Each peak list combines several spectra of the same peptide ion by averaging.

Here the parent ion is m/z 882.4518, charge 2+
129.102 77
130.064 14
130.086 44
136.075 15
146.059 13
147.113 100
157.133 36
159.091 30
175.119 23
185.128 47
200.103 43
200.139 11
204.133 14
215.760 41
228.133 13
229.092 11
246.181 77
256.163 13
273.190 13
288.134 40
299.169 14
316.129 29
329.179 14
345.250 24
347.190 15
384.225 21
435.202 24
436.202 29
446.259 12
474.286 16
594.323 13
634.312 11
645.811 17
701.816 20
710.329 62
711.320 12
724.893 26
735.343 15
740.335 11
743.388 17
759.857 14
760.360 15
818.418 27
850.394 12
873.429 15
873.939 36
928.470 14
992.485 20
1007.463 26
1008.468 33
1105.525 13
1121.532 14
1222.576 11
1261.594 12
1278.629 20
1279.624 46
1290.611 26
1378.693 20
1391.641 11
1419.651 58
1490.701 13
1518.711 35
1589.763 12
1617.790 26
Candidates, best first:
  WEGITRPYSAED[+14.0157]VVK (prob. 0.98)
Chemical formula: C80H122N20O25
Calculated monoisotopic mass: 1762.8890 Da
Explained intensity: 52%
From protein: Isocitrate lyase (aceA, P0A9G6)
Location: 20-34
Order not fixed by the main ion series: W1-E2, G3-R6, P7-E11
Peak labels: 129.10 y1-18 | 130.09 y1-17 | 136.08 Y immonium | 147.11 y1 | 159.09 W immonium | 246.18 y2 | 288.13 a2 | 316.13 b2 | 345.25 y3 | 474.29 y4 | 645.81 b11(2+) | 701.82 b12-17(2+) | 710.33 b12(2+) | 724.89 y13(2+) | 743.39 b6 | 759.86 b13(2+) | 760.36 b13(2+)+i | 873.43 precursor-18(2+) | 873.94 precursor-17(2+) | 1290.61 b11 | 1391.64 a12 | 1419.65 b12 | 1518.71 b13 | 1617.79 b14

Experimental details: Organism(s): Escherichia coli. The fragmentation method was HCD.